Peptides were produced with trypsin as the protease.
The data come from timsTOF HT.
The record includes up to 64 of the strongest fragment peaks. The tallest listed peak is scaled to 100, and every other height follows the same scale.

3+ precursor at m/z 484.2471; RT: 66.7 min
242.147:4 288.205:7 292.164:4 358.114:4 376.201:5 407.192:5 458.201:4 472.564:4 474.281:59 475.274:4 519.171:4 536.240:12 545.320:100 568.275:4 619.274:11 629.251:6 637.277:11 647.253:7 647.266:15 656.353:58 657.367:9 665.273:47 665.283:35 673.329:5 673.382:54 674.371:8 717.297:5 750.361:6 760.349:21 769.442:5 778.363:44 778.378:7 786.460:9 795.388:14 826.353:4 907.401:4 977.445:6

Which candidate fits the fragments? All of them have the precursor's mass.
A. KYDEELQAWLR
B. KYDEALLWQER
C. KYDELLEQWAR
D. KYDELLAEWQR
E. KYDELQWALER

Chosen: A (KYDEELQAWLR).

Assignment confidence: 0.90
Matched peaks: [(288.205, "y2+"), (474.281, "y3+"), (545.320, "y4+"), (673.382, "y5+"), (786.460, "y6+"), (292.164, "b2+"), (407.192, "b3+"), (536.240, "b4+"), (665.273, "b5+"), (778.363, "b6+"), (977.445, "b8+"), (656.353, "y5-NH3+"), (769.442, "y6-NH3+"), (647.266, "b5-H2O+"), (760.349, "b6-H2O+"), (750.361, "a6+")]